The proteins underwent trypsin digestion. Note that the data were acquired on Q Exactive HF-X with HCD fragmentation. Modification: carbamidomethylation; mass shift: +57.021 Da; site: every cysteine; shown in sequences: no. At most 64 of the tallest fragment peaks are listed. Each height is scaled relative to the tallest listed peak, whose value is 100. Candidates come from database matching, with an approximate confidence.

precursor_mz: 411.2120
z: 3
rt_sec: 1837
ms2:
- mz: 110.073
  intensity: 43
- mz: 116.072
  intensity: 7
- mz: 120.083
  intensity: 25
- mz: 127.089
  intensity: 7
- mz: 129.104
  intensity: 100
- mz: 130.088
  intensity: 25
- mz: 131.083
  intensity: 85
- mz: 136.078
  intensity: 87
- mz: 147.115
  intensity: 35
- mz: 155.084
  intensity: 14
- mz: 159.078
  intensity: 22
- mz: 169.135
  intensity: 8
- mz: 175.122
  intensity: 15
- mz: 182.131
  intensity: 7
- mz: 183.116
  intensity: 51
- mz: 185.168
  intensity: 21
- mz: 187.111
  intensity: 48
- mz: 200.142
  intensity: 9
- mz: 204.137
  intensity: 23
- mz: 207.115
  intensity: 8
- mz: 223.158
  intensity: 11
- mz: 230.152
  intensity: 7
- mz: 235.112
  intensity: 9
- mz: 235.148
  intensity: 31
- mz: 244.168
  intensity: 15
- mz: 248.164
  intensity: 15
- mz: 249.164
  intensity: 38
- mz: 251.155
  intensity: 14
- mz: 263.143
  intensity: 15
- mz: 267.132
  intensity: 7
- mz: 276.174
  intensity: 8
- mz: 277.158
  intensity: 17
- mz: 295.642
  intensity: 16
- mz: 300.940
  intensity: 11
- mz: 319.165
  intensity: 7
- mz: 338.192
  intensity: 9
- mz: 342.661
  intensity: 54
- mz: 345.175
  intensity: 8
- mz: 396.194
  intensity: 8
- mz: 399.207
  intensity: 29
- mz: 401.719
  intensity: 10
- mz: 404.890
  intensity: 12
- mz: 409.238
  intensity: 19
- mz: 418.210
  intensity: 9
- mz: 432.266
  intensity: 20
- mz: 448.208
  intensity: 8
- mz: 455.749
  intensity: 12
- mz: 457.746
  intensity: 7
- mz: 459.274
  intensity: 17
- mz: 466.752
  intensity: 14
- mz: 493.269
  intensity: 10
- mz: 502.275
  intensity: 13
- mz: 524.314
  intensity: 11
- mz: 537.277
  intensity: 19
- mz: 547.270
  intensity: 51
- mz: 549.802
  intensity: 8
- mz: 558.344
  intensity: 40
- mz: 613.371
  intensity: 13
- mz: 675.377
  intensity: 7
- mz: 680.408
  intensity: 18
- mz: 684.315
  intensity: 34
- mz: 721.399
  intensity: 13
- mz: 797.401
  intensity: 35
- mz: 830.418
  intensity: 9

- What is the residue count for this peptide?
  10 amino acid residues.

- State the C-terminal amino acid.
  Residue: arginine (R).

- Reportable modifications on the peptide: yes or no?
  Negative.

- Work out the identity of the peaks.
  110.073: imm. H
131.083: a2
136.078: imm. Y
159.078: b2
175.122: y1
342.661: y5^2
399.207: y6^2
418.210: y3
455.749: y7^2
537.277: y8^2
684.315: y5
797.401: y6

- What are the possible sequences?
  SAYILHENER (confident, 99%)

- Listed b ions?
  b2.

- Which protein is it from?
  Cation-transporting P-type ATPase (MX635_12665, A0AAW8RGD9, Carnobacterium divergens), residues 486 to 495.

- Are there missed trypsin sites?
  Zero missed sites.